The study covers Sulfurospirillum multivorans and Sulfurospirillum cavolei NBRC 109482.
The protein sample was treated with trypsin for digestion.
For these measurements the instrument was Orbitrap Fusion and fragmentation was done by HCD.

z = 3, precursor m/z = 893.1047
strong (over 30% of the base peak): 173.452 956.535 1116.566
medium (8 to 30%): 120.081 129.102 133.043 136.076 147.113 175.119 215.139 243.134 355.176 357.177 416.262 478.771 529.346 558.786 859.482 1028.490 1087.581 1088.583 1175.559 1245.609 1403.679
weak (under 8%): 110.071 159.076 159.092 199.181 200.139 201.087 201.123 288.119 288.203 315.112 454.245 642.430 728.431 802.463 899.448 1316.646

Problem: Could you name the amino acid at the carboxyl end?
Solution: Arginine, written R.

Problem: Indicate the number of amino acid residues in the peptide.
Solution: Residue count: 24.

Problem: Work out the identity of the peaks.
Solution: 956.535 y8; 1116.566 y9; 120.081 Imm-F; 478.771 y8^2; 1403.679 y12; 1245.609 y10; 416.262 y3; 1028.490 b10; 175.119 y1; 357.177 b3; 558.786 y9^2; 859.482 y7; 529.346 y4; 243.134 b2; 133.043 Imm-C(cam); 215.139 a2; 1175.559 b11; 642.430 y5; 288.203 y2; 802.463 y6; 288.119 internal-SAE; 159.076 internal-TG; 1316.646 y11; 315.112 internal-C[Carbamidomethyl]PG; 201.087 internal-EA; 899.448 b9

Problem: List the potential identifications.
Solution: LENIEATGAEFVSAEC[Carbamidomethyl]PGC[Carbamidomethyl]LIQLR
P(correct): 0.99

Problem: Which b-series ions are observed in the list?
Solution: b2, b3, b9, b10 and b11.